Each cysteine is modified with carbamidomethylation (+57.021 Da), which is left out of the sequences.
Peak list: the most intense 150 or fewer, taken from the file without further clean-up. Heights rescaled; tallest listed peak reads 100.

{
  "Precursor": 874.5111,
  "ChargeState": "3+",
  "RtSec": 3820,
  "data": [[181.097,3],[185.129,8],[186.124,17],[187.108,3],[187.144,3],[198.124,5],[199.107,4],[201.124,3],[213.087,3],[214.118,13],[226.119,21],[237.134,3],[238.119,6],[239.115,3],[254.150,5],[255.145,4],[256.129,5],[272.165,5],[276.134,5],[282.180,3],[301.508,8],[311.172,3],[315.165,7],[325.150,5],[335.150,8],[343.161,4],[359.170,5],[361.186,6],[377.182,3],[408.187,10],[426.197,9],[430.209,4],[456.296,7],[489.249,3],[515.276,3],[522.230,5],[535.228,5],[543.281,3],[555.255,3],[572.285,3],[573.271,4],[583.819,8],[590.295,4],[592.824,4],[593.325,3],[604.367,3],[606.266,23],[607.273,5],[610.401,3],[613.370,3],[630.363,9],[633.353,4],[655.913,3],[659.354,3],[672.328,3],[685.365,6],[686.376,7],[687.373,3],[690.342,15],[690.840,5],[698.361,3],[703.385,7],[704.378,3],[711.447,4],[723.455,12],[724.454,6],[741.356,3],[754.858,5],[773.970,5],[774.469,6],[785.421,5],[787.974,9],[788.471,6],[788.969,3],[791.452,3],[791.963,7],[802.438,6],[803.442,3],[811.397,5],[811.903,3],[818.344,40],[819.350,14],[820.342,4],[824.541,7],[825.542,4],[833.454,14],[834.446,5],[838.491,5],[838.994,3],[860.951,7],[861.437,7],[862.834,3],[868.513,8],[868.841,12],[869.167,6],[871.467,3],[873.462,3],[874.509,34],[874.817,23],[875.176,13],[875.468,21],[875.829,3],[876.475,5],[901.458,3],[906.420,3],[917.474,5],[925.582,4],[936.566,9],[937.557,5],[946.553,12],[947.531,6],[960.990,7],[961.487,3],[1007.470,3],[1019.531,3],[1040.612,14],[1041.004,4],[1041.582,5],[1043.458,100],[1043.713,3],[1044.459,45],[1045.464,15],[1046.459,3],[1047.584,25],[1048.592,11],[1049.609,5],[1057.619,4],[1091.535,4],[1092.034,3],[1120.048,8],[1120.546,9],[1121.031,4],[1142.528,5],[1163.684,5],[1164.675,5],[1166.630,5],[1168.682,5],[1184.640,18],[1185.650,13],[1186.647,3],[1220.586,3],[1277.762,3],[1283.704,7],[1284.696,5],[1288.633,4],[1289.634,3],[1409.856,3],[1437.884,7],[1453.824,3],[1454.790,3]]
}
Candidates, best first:
* RLVLQTITDKGIVHTLFTEIAPR: 0.99
Modifications: none
Theoretical neutral mass: 2620.5065 Da
Mass error: +1.9 ppm
Share of listed intensity explained: 26%
Bonds covered: 14 of 22
Source protein: Large ribosomal subunit protein bL17 (rplQ, A0ABY6IA28)
Species: Streptomyces peucetius
Measured neutral mass: 2620.511 Da
Order not fixed by the main ion series: R1-Q5, T18-E19, I20-R23
Interpreted peaks:
456.296 y4
686.376 y6
833.454 y7
946.553 y8
1047.584 y9
1184.640 y10
592.824 y10^2+
1283.704 y11
1453.824 y13
791.452 y14^2+
610.401 b5
711.447 b6
824.541 b7
925.582 b8
1040.612 b9
1168.682 b10
613.370 b11^2+
1437.884 b13
787.974 b14^2+
838.491 b15^2+
255.145 y2-NH3
1166.630 y10-H2O
583.819 y10-H2O^2+
633.353 y11-H2O^2+
947.531 y17-NH3^2+
604.367 b11-H2O^2+
868.513 prec-H2O^3+
874.509 prec^3+
282.180 int(IAP)
593.325 y10^2+ isotope
788.471 b14^2+ isotope
788.969 b14^2+ 2nd isotope
825.542 b7 isotope
838.994 b15^2+ isotope
868.841 prec-H2O^3+ isotope
1048.592 y9 isotope
1185.650 y10 isotope
1186.647 y10 2nd isotope
Further peaks fit a co-eluting peptide: NVFQTLVSFPTGSTVPQPDAAECR, 3+, precursor 874.43. Ions: b2 214.118, y2 335.150, b3 361.186, b4 489.249, y4 535.228, b5 590.295, y5 606.266, y7 818.344, y9 1043.458, y10 1142.528

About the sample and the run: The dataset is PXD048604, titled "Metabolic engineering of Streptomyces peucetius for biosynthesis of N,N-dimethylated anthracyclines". The biological material was derived from Streptomyces peucetius subsp. caesius. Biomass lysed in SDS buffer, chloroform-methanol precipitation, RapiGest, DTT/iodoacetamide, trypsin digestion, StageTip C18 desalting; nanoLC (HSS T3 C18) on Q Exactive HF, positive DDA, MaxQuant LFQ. Digestion of the proteins employed trypsin. Acquisition: HCD on Q Exactive HF.